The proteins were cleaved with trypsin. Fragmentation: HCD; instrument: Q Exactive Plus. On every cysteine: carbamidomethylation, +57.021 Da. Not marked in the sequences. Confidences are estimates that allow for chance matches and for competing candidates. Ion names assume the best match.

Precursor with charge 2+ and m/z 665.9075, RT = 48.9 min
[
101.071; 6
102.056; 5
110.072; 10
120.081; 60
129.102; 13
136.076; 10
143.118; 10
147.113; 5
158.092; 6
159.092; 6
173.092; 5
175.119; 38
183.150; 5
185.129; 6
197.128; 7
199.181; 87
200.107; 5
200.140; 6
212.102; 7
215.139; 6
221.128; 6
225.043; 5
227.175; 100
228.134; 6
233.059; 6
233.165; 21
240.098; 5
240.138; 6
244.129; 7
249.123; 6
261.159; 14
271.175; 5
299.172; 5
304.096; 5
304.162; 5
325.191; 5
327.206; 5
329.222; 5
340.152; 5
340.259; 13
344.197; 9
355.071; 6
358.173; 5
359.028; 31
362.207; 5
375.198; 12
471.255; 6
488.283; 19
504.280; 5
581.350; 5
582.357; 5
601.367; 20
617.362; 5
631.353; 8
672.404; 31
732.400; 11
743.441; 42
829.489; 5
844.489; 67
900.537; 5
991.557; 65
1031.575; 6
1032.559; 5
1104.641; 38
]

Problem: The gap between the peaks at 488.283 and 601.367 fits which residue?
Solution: Subtraction gives 113.084, which matches the residue mass of leucine or isoleucine (L/I) (113.084).

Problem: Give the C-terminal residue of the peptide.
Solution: R, arginine.

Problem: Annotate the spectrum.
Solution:
102.056 → imm(E)
120.081 → imm(F)
158.092 → y1-NH3
173.092 → internal TA
175.119 → y1
185.129 → internal AL
199.181 → a2
221.128 → internal FT-CO
227.175 → b2
233.165 → internal LF-CO
244.129 → internal TAA
249.123 → internal FT
261.159 → internal LF
304.162 → y2
340.259 → b3
344.197 → internal LFT-H2O
358.173 → y3-NH3
362.207 → internal LFT
375.198 → y3
471.255 → y4-NH3
488.283 → y4
601.367 → y5
672.404 → y6
743.441 → y7
844.489 → y8
991.557 → y9
1104.641 → y10

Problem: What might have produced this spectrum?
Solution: LLLFTAALLAER (prob. 0.99)

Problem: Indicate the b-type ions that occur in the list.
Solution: b2 and b3.

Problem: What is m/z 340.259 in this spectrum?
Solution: m/z 340.259 = b3; the first 3 residues (LLL), charge 1+.